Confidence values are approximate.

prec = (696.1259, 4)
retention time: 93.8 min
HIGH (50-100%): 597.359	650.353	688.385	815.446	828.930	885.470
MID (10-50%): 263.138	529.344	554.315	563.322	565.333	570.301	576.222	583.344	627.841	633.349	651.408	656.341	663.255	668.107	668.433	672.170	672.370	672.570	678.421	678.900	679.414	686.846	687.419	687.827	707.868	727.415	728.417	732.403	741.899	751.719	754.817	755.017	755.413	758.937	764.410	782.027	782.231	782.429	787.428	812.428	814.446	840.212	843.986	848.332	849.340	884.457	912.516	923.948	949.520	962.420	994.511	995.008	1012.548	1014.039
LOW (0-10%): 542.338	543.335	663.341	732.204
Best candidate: RGLQSNVEKLELDVGRAEEEIRQL
Certainty: very likely
Modified residues: none
Formula: C117H201N37O41
Theoretical neutral mass: 2780.4781 Da
Intensity explained: 41%
Backbone bonds with an ion: 10 of 23
Protein match: Fibronectin type-III domain-containing protein (CHLRE_08g383101v5, A0A2K3DI75)
Organism: Chlamydomonas reinhardtii
Measured neutral mass: 2780.474 Da
Peak assignments: 529.344 [y4]; 554.315 [b10-H2O++]; 563.322 [b10++]; 627.841 [b11++]; 633.349 [y16+++]; 650.353 [y11++]; 656.341 [b6]; 707.868 [y12++]; 727.415 [a7]; 741.899 [b13++]; 751.719 [b20+++]; 755.413 [b7]; 764.410 [y13++]; 782.429 [b14-H2O++]; 787.428 [y6]; 828.930 [y14++]; 884.457 [b8]; 885.470 [y15++]; 949.520 [y16++]; 1012.548 [b9]; 1014.039 [y17++]

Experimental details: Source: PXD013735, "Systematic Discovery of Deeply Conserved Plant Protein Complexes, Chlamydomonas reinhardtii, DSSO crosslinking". Sample species: Chlamydomonas reinhardtii. Experimental condition: run type: fraction series; strain: UTEX 90; material: whole-cell native extract; treatment: DSSO crosslinking (0.5 mM, 1 hour); extract: size exclusion chromatography fraction of native extract; fraction: SEC fraction 19. Proteolysis was carried out with chymotrypsin. Acquisition: CID on Orbitrap Fusion Lumos.